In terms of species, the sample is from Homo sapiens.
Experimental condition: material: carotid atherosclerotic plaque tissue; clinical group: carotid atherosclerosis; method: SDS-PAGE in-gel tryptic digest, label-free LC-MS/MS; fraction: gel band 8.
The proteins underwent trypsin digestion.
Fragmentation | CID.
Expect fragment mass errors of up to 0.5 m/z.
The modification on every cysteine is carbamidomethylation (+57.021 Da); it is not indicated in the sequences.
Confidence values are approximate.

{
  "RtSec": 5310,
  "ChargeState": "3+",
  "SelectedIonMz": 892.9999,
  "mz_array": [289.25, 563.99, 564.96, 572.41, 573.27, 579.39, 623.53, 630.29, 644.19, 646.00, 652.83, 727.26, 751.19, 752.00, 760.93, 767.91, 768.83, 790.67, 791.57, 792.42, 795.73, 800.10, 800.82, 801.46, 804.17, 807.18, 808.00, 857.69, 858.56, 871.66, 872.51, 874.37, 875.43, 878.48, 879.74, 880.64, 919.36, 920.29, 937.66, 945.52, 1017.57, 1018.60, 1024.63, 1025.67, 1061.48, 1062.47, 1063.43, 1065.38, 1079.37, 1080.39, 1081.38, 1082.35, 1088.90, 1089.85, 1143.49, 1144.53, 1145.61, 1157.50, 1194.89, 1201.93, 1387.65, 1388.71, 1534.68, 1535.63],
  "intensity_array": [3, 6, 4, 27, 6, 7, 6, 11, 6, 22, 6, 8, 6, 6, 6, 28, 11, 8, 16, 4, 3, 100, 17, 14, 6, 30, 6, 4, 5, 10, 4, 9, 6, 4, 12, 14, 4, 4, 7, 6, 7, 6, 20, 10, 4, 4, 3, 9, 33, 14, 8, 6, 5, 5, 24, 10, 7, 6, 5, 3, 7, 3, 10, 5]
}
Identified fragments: nothing assigned
Best candidate: unassigned